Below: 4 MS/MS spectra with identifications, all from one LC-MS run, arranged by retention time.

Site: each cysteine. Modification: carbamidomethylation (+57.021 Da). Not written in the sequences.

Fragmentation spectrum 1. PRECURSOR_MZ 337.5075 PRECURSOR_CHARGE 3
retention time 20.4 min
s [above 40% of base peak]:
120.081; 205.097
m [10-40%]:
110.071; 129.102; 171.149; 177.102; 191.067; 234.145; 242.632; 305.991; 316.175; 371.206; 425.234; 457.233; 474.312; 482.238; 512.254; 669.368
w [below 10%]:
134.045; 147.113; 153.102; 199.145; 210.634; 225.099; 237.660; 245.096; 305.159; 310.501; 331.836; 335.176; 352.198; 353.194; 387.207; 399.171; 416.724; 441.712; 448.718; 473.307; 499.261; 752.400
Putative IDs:
- PPM[Oxidation]GIQHSK (high)
Mods: oxidation on M3
From protein: Protein Cripto (CRIPTO, P13385)
Location: 68-76
Species: Homo sapiens
Neutral mass: 1009.501 Da
Interpreted peaks: {"b2-H2O": 177.102, "precursor-CH4SO 3+": 316.175, "y8 2+": 457.233, "y3": 371.206, "y8-CH4SO 2+": 425.234, "y6": 669.368, "y2": 234.145, "H immonium": 110.071, "y4-NH3": 482.238, "y1-H2O": 129.102, "b5": 512.254, "b4": 399.171, "y4": 499.261, "y3-H2O": 353.194, "precursor-NH3 3+": 331.836, "y8 3+": 305.159, "y1": 147.113, "y8-NH3 2+": 448.718}

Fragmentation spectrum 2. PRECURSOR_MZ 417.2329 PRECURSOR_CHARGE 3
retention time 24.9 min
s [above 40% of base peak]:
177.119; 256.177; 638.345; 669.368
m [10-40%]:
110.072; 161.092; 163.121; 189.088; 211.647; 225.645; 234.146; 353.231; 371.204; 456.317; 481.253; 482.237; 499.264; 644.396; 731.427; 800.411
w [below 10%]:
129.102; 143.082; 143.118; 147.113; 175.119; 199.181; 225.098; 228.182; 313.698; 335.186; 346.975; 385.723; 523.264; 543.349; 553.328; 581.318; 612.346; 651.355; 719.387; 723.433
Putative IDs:
- RVPPMGIQHSK (high)
Mods: none
From protein: Protein Cripto (CRIPTO, P13385)
Location: 66-76
Species: Homo sapiens
Neutral mass: 1248.677 Da
Interpreted peaks: {"b2": 256.177, "y6": 669.368, "b3 2+": 177.119, "b6": 638.345, "b3": 353.231, "b4 2+": 225.645, "y4-NH3": 482.237, "y3": 371.204, "y7": 800.411, "y4": 499.264, "H immonium": 110.072, "y4-H2O": 481.253, "y2": 234.146, "a2": 228.182, "y5": 612.346, "y1-H2O": 129.102, "b5": 581.318, "y1": 147.113, "a5": 553.328, "internal-HS": 225.098, "y6-H2O": 651.355, "y6 2+": 335.186}

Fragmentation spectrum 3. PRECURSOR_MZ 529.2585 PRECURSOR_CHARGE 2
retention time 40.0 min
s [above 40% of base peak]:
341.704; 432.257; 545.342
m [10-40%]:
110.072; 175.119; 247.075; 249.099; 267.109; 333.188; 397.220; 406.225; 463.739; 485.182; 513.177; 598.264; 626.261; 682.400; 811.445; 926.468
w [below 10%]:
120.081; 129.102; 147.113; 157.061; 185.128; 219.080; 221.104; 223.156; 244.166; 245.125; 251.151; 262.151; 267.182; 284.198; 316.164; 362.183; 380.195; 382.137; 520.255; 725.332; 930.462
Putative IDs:
- MDEHLVASR (high)
Mods: none
Neutral mass: 1056.502 Da
Interpreted peaks: {"y5": 545.342, "y4": 432.257, "y6 2+": 341.704, "y3": 333.188, "y6": 682.400, "y8 2+": 463.739, "y7 2+": 406.225, "H immonium": 110.072, "y7-H2O 2+": 397.220, "b4": 513.177, "internal-EH": 267.109, "b5": 626.261, "b2": 247.075, "a4": 485.182, "internal-EH-H2O": 249.099, "y1": 175.119, "y8": 926.468, "y7": 811.445, "a5": 598.264, "y2": 262.151, "precursor-H2O 2+": 520.255, "internal-HL": 251.151, "b6": 725.332, "internal-LVA": 284.198, "internal-EHL-H2O": 362.183, "a2": 219.080, "internal-DEH": 382.137, "internal-EHL": 380.195, "y2-NH3": 245.125, "internal-HL-CO": 223.156, "y3-NH3": 316.164}

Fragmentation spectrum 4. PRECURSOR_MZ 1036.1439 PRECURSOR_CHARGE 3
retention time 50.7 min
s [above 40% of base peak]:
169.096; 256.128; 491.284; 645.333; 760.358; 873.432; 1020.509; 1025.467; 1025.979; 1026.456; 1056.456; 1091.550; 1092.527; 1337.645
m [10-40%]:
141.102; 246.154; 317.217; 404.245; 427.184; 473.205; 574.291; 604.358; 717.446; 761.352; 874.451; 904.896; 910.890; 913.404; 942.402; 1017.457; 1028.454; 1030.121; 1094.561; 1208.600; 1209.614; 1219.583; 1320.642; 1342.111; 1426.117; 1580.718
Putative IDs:
- PASPAEEDKMPPYDEQTQAFIDAAQEAR via the M+1 peak (fairly high)
Mods: none
From protein: Glucosidase 2 subunit beta (PRKCSH, P14314)
Location: 347-374
Species: Homo sapiens
Neutral mass: 3105.410 Da (M+1 peak)
Interpreted peaks: {"y7": 760.358, "y9": 1020.509, "y10": 1091.550, "y6": 645.333, "y8": 873.432, "y18 2+": 1025.467, "b3": 256.128, "b2": 169.096, "b10": 1056.456, "y11": 1219.583, "precursor-NH3 3+": 1030.121, "y12": 1320.642, "y2": 246.154, "y5": 574.291, "a2": 141.102}
Likely interfering peptide: VFGGMNEENM[Oxidation]TELLSSGLK, charge 2, m/z 1036.48; its peaks: y3 317.217, y4 404.245, y6 604.358, y7 717.446, y12 1337.645

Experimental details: The sample was taken from Homo sapiens. Method used for fragmentation: HCD.